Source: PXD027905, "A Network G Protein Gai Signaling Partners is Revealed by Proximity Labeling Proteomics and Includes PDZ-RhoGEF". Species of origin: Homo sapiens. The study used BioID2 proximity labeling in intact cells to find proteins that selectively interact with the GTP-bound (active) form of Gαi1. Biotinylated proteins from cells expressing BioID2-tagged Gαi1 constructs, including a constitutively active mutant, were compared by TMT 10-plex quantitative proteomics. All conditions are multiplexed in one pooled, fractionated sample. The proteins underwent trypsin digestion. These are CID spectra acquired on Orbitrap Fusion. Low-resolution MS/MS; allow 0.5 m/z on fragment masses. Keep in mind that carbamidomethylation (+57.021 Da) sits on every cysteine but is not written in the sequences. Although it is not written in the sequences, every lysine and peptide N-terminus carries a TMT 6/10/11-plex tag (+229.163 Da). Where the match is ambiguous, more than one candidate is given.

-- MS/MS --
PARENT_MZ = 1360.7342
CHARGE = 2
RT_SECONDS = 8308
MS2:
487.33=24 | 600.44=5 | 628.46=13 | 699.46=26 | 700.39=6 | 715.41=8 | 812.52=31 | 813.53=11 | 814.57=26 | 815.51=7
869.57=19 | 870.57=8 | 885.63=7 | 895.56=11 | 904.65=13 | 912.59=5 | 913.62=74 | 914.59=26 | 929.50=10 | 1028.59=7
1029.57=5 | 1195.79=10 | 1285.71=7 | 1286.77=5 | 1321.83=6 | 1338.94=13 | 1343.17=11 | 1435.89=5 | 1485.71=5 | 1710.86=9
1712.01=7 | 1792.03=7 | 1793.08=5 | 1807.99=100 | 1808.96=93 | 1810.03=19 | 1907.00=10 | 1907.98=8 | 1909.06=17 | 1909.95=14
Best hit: TPSLALTPPQAEQEVDVLDVNVR [99%]
Modified residues: only the fixed ones
Calculated mass: 2719.4595 Da
Share of listed intensity explained: 89%
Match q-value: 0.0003
Protein: Neurogenic locus notch homolog protein 2 (NOTCH2, Q04721)
Measured neutral mass: 2719.454 Da
Fragment annotation: 1807.99 = y16+ | 1808.96 = y16+ isotope | 913.62 = b7+ | 812.52 = b6+ | 914.59 = b7+ isotope | 814.57 = y7+ | 699.46 = b5+ | 487.33 = y4+ or a3+ | 1909.06 = y17+ | 1909.95 = y17+ isotope | 904.65 = y16++ | 628.46 = b4+ | 895.56 = b7-H2O+ | 813.53 = b6+ isotope | 1195.79 = y22++ | 1907.00 = b16+ | 929.50 = y8+ | 1710.86 = y15+ | 1907.98 = b16+ isotope | 715.41 = y6+ | 1028.59 = y9+ | 1792.03 = b15+ | 815.51 = y7+ isotope | 1285.71 = y11+ | 1712.01 = y15+ isotope | 885.63 = a7+ | 700.39 = b5+ isotope | 1793.08 = b15+ isotope | 600.44 = a4+ | 1286.77 = y11+ isotope | 1485.71 = y13+ | 1435.89 = b12+ | 912.59 = y8-NH3+ | 1029.57 = y9+ isotope